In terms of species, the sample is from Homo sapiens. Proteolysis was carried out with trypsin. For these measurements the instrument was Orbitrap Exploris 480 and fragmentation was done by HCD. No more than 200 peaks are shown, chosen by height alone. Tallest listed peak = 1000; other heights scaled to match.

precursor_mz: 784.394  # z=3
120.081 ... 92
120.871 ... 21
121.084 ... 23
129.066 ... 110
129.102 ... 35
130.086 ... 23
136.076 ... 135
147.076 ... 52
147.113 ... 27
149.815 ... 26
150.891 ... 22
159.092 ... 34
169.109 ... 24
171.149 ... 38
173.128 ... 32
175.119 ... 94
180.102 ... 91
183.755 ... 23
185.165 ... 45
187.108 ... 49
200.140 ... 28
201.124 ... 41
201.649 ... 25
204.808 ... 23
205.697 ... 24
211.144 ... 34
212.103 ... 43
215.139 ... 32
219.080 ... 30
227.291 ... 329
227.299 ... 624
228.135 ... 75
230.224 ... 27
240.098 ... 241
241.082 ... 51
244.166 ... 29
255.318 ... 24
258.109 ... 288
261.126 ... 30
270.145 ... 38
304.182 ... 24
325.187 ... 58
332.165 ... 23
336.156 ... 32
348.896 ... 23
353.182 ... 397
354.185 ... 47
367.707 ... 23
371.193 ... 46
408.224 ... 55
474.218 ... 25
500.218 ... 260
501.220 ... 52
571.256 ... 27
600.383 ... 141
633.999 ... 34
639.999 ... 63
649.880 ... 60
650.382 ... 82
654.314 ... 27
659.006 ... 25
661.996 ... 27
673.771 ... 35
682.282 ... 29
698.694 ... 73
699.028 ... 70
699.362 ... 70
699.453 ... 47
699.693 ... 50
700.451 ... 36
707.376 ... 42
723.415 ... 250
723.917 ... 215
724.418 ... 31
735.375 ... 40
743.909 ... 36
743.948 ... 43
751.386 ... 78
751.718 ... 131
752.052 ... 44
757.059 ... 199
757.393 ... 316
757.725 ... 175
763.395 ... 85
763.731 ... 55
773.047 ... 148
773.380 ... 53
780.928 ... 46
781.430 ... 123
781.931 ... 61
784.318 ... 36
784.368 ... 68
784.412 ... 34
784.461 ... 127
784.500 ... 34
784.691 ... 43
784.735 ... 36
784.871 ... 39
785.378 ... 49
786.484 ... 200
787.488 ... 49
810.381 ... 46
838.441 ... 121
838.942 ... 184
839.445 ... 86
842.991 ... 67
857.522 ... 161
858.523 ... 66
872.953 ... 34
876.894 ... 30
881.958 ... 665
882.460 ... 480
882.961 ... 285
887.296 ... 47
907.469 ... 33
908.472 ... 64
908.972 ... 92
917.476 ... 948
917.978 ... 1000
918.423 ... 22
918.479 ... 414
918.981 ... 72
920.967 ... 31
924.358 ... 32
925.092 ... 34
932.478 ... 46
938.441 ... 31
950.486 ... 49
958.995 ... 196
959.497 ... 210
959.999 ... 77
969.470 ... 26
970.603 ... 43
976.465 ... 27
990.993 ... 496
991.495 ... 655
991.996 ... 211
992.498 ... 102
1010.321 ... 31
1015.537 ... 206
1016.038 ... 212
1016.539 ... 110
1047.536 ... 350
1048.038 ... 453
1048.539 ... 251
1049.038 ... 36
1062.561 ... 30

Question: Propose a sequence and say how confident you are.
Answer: EQLM(+15.99)ASDDFGRDLASVQALLR (prob. 99%)

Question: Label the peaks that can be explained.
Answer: imm. F at 120.081, imm. F isotope at 121.084, y1 at 175.119, internal SV at 187.108, internal VQ-CO at 200.140, internal M(+15.99)A at 219.080, internal VQ at 228.135, b2-H2O at 240.098, b2-NH3 at 241.082, b2 at 258.109, internal LM(+15.99) at 261.126, internal LM(+15.99)A at 332.165, b3-H2O at 353.182, b3-H2O isotope at 354.185, b3 at 371.193, b4-H2O at 500.218, b4-H2O isotope at 501.220, b5-H2O at 571.256, y5 at 600.383, y12²⁺ at 649.880, y12²⁺ isotope at 650.382, b12-H2O²⁺ at 682.282, y19³⁺ at 698.694, y19³⁺ isotope at 699.028, y19³⁺ 2nd isotope at 699.362, y6 at 699.453, y19³⁺ 3rd isotope at 699.693, y6 isotope at 700.451, y13²⁺ at 723.415, y13²⁺ isotope at 723.917, y13²⁺ 2nd isotope at 724.418, y14²⁺ at 780.928, y7 at 786.484, y7 isotope at 787.488, y15²⁺ at 838.441, y15²⁺ isotope at 838.942, y15²⁺ 2nd isotope at 839.445, y8 at 857.522, y8 isotope at 858.523, y16-H2O²⁺ at 872.953, y16²⁺ at 881.958, y16²⁺ isotope at 882.460, y16²⁺ 2nd isotope at 882.961, y17-H2O²⁺ at 908.472, y17-NH3²⁺ at 908.972, y17²⁺ at 917.476, y17²⁺ isotope at 917.978, y17²⁺ 2nd isotope at 918.479, y17²⁺ 3rd isotope at 918.981, y18-CH4SO²⁺ at 958.995, y18-CH4SO²⁺ isotope at 959.497, y18-CH4SO²⁺ 2nd isotope at 959.999, y9 at 970.603, y18²⁺ at 990.993, y18²⁺ isotope at 991.495, y18²⁺ 2nd isotope at 991.996, y18²⁺ 3rd isotope at 992.498, y19-CH4SO²⁺ at 1015.537, y19-CH4SO²⁺ isotope at 1016.038, y19-CH4SO²⁺ 2nd isotope at 1016.539, y19²⁺ at 1047.536, y19²⁺ isotope at 1048.038, y19²⁺ 2nd isotope at 1048.539, y19²⁺ 3rd isotope at 1049.038